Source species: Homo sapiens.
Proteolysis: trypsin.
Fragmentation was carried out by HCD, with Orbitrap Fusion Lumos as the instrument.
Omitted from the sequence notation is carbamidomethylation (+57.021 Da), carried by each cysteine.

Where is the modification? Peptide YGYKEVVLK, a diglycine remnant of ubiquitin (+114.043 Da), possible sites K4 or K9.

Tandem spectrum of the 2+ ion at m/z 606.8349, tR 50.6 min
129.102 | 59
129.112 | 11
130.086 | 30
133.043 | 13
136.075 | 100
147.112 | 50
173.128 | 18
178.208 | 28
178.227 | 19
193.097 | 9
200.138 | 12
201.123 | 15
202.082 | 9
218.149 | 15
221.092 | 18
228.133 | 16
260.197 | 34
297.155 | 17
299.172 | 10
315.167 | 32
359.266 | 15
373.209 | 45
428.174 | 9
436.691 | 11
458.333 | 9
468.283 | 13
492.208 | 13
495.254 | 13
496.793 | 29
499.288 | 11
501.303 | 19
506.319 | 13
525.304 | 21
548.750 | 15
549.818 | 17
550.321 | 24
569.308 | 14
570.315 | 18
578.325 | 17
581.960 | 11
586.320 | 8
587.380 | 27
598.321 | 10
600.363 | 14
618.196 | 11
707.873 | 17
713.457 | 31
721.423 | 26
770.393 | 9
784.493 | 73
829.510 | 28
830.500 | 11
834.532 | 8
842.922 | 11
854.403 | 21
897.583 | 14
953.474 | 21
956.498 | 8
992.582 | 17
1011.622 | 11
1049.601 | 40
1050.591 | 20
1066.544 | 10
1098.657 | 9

Localized to K4: YGYK[+114.0429]EVVLK. Modification at K4 explains y1+ at 147.112, y2+ at 260.197 and y5+ at 587.380; modification at K9 does not.

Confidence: 99%
Fragment assignments: 129.102 = y1-H2O+, 130.086 = y1-NH3+, 136.075 = imm Y, 147.112 = y1+, 193.097 = a2+, 221.092 = b2+, 260.197 = y2+, 359.266 = y3+, 458.333 = y4+, 496.793 = y7++, 525.304 = y8++, 587.380 = y5+, 598.321 = prec-NH3++, 829.510 = y6+, 854.403 = b6+, 953.474 = b7+, 992.582 = y7+, 1049.601 = y8+